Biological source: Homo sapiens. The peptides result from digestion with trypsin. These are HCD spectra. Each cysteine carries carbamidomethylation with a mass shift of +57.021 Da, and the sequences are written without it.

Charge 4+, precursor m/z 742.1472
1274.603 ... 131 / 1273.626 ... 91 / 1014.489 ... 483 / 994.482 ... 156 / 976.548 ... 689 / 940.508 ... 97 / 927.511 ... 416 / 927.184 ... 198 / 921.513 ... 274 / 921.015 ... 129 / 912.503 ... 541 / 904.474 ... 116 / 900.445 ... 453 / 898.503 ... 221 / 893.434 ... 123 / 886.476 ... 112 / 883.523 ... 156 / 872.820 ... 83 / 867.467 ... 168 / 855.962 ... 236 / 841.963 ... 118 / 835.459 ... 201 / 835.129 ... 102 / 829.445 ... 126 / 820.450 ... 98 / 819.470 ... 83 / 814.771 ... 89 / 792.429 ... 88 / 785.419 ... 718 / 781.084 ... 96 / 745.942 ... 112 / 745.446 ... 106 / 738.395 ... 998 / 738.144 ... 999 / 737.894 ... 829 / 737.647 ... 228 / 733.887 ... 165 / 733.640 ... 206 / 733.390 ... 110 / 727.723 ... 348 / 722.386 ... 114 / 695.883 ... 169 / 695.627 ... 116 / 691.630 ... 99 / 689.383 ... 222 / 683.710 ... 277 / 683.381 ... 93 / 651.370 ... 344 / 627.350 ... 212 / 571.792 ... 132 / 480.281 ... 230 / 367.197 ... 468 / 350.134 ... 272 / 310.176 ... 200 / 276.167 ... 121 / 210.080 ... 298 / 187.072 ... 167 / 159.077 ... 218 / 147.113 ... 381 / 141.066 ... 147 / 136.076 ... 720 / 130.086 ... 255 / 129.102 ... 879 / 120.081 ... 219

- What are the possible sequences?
  GEYIKTWRPRYFLLKNDGTFIGYK
Confidence in the match: confident
Competing matches: none in contention

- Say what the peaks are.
  147.113 y1+, 310.176 y2+, 367.197 y3+, 480.281 y4+, 627.350 y5+, 785.419 y7+, 900.445 y8+, 1014.489 y9+, 571.792 y10++, 792.429 y19+++, 835.129 y20+++, 872.820 y21+++, 927.184 y22+++, 187.072 b2+, 350.134 b3+, 855.962 b13++, 912.503 b14++, 976.548 b15++, 651.370 b15+++, 689.383 b16+++, 727.723 b17+++, 829.445 b20+++, 129.102 y1-H2O+, 130.086 y1-NH3+, 159.077 a2+, 737.647 precursor-H2O++++, 737.894 precursor-NH3++++, 120.081 immonium F, 136.076 immonium Y, 738.144 precursor-NH3++++ iso1, 738.395 precursor-NH3++++ iso2, 835.459 y20+++ iso1, 927.511 y22+++ iso1